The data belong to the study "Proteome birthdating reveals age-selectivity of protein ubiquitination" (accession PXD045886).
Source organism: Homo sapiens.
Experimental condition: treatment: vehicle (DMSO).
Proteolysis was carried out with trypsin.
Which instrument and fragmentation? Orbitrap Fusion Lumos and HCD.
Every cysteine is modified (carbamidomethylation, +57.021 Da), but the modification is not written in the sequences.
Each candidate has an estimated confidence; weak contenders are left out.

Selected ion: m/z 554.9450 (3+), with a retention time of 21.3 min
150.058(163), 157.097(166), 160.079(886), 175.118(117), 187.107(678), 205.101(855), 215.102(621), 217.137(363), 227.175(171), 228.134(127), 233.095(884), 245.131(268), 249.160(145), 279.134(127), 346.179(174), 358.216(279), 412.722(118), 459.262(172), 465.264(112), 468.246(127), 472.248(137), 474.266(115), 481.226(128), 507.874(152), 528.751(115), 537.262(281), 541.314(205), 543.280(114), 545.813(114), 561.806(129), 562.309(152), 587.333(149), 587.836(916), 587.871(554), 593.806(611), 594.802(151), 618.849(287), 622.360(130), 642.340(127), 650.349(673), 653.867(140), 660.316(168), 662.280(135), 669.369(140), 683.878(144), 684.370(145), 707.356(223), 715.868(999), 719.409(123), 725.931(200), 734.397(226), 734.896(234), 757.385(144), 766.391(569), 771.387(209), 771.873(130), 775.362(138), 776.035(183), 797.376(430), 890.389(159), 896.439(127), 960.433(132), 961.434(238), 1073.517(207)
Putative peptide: MTMLLLYHSTM(ox)SSK(+4), high
Mods: oxidation on M11 and a SILAC label on K14; Molecular formula: C71H115[2H]4N17O22S3; Calculated mass: 1661.8129 Da; Matched intensity: 45%; Bond coverage: 8 of 13; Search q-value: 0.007; Order not shown by the fragments: S9-K14
Identified fragments: 205.101 a2, 233.095 b2, 346.179 internal-TML, 358.216 internal-MLL, 459.262 internal-TMLL, 528.751 y9-17(2+), 537.262 y9(2+), 561.806 y10-64(2+), 562.309 y10-64(2+) isotope, 593.806 y10(2+), 650.349 y11(2+), 660.316 y6, 707.356 y12-17(2+), 715.868 y12(2+), 734.397 y13-64(2+), 734.896 y13-64(2+) isotope, 757.385 y13-18(2+), 766.391 y13(2+), 797.376 y7, 896.439 y8-64, 960.433 y8, 1073.517 y9